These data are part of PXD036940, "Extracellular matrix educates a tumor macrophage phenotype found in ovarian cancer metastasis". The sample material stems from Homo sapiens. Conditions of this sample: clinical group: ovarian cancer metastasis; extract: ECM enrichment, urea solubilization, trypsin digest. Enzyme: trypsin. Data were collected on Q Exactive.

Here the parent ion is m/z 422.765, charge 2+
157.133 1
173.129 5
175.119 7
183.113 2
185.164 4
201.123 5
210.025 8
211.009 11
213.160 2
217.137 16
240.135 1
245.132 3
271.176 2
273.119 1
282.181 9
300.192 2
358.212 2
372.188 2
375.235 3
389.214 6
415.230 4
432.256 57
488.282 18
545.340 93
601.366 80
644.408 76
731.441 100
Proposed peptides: {"LSVIGSIR": 0.99}
Explained intensity: 71%; Bond coverage: 6 of 7; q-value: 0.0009; Protein: Prolow-density lipoprotein receptor-related protein 1 (LRP1, Q07954); Residues: 4066-4073; Observed mass: 843.515 Da; Residues the ladder does not order: S6-I7
Assigned peaks: 173.129 (a2), 175.119 (y1), 183.113 (b2-H2O), 185.164 (int VI-CO), 201.123 (b2), 213.160 (int VI), 271.176 (y2-NH3), 282.181 (b3-H2O), 300.192 (b3), 358.212 (y3-NH3), 375.235 (y3), 415.230 (y4-NH3), 432.256 (y4), 545.340 (y5), 644.408 (y6), 731.441 (y7)